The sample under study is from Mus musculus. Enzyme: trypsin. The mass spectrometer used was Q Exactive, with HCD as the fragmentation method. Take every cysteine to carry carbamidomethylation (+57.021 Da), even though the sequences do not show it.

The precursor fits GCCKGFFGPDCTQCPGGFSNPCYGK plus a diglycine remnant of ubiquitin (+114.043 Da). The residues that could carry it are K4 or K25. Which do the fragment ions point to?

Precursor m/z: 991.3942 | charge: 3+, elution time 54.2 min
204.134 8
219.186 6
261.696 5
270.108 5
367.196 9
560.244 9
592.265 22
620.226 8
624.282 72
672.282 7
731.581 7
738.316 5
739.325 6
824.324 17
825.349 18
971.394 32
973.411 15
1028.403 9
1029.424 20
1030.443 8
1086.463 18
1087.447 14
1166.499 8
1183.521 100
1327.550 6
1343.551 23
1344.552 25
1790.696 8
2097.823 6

Agreement with y5+ at 624.282, b7+ at 971.394 and y11+ at 1183.521 is found for K4 but not for K25. Answer: K4 (GCCK(gg)GFFGPDCTQCPGGFSNPCYGK).

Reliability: 0.99
Peak assignments: 204.134 (y2+), 270.108 (internal-GPD), 367.196 (y3+), 560.244 (internal-PGGFSN), 592.265 (y11++), 620.226 (b4+), 624.282 (y5+), 672.282 (y12++), 738.316 (y6+), 824.324 (b6+), 825.349 (y7+), 971.394 (b7+), 1028.403 (b8+), 1086.463 (y10+), 1166.499 (y11-NH3+), 1183.521 (y11+), 1343.551 (y12+), 1344.552 (y12+ 13C)